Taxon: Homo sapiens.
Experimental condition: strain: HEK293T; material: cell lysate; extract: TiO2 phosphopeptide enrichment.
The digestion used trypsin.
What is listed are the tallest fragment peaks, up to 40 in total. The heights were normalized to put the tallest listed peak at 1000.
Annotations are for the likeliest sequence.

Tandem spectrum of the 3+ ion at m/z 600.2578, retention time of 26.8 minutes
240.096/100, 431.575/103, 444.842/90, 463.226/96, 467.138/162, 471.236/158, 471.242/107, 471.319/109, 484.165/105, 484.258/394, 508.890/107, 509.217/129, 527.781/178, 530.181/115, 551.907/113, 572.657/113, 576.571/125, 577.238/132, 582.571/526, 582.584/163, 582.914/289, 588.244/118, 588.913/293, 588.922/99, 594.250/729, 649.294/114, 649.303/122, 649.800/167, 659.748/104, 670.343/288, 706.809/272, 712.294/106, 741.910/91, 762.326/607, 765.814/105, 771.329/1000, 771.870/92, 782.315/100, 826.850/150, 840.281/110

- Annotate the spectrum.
  484.26 [y4+], 670.34 [y5+], 471.24 [y7++], 527.78 [y8++], 649.29 [y9++], 706.81 [y10++], 771.33 [y11++], 762.33 [y11-H2O++], 826.85 [y12-NH3++], 240.10 [b2-H2O+], 484.17 [b4-H2O+], 840.28 [b6-H2O+], 594.25 [p-H2O+++], 649.80 [y9++ isotope]

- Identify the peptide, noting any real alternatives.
  EQEDY(ph)IRDWTAHR
Conf.: 99%

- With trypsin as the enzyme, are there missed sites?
  1 left uncut: after R7.

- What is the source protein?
  Centrosomal protein of 170 kDa (CEP170, Q5SW79), residues 1287 to 1299; number of other genes with the same peptide: 1.

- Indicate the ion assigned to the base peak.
  Ion: y11++. m/z: 771.329. Corresponds to the last 11 residues (EDYIRDWTAHR), charge 2+.

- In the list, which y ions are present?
  y4, y5, y7, y8, y9, y10 and y11.